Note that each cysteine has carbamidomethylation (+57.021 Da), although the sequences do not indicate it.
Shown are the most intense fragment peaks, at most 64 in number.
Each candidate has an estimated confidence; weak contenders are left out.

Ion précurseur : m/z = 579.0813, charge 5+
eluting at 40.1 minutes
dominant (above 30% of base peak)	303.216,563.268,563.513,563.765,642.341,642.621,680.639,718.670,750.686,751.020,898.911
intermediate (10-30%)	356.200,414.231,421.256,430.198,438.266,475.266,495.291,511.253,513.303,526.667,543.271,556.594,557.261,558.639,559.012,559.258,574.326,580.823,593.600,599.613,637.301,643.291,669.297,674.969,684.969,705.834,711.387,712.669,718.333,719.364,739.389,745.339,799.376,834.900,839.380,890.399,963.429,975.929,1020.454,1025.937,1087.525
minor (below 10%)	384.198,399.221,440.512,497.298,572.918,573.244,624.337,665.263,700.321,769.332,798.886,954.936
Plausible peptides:
1) VIGSVGEPINEEAWHWFNDHVGDKR: confident
Precursor error: -3.0 ppm
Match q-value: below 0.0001
Precursor neutral mass: 2890.370 Da
Peak assignments:
- 303.22: y2+
- 356.20: y6++
- 438.27: b5-H2O+
- 475.27: y4+
- 495.29: b6-H2O+
- 513.30: b6+
- 556.59: y13+++
- 574.33: y5+
- 599.61: y14+++
- 624.34: b7-H2O+
- 637.30: y10++
- 642.34: b7+
- 642.62: y15+++
- 680.64: y16+++
- 705.83: y11++
- 711.39: y6+
- 718.33: y17+++
- 718.67: y17+++ iso1
- 739.39: b8+
- 750.69: y18+++
- 751.02: y18+++ iso1
- 798.89: y12++
- 890.40: y14-NH3++
- 898.91: y14++
- 954.94: y15-NH3++
- 963.43: y15++
- 1020.45: y16++
- 1087.53: y9+

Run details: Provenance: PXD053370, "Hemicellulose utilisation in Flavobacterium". Biological source: Flavobacterium sp. F52. Sample conditions: material: whole cells; medium: minimal A medium with glucose. The sample was digested using trypsin. Instrument of acquisition: Orbitrap Fusion.